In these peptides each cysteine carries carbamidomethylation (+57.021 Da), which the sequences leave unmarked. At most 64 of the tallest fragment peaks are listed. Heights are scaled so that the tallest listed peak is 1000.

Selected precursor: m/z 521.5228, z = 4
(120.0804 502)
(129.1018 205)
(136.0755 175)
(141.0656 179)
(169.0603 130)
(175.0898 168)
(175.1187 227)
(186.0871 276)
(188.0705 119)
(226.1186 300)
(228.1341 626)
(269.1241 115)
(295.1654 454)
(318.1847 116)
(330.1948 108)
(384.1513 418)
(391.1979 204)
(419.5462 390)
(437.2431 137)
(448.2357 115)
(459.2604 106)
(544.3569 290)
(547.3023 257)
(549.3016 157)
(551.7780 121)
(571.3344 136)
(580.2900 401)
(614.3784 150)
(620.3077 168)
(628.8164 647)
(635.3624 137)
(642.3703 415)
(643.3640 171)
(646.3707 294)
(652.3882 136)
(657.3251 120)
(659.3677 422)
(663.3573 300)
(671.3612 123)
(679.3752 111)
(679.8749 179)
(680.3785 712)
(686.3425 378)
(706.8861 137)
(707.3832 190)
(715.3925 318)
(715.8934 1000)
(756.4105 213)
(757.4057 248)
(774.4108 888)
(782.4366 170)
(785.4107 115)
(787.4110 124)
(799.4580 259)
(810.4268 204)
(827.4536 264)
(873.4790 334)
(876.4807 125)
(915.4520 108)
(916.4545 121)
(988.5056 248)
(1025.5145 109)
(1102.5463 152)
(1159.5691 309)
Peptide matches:
1) ANAGRPLFPGNDVDDQLKR (confidence 99%)
PTMs: none
Explained intensity: 47%
Observed mass: 2082.062 Da
Cleavage: one end was not made by the enzyme
Residues the ladder does not order: A1-N2, A3-L7, Q16-K18
Annotated peaks:
- 120.0804: Imm-F
- 169.0603: b(2)-NH3
- 175.1187: y(1)
- 186.0871: b(2)
- 269.1241: PGN internal
- 330.1948: y(5)^2+
- 384.1513: PGND internal
- 419.5462: y(11)^3+
- 437.2431: y(7)^2+
- 544.3569: y(4)
- 551.7780: y(9)^2+
- 580.2900: y(10)^2+
- 620.3077: y(11)-NH3^2+
- 628.8164: y(11)^2+
- 652.3882: a(7)
- 663.3573: b(7)-NH3
- 680.3785: b(7)
- 774.4108: y(6)
- 799.4580: a(8)
- 810.4268: b(8)-NH3
- 827.4536: b(8)
- 873.4790: y(7)
- 988.5056: y(8)
- 1102.5463: y(9)
- 1159.5691: y(10)

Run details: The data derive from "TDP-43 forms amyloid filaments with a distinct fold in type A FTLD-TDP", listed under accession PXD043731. The sample material stems from Homo sapiens. Protease for the digest: chymotrypsin. The instrument in this experiment was Orbitrap Eclipse; ions were fragmented by HCD.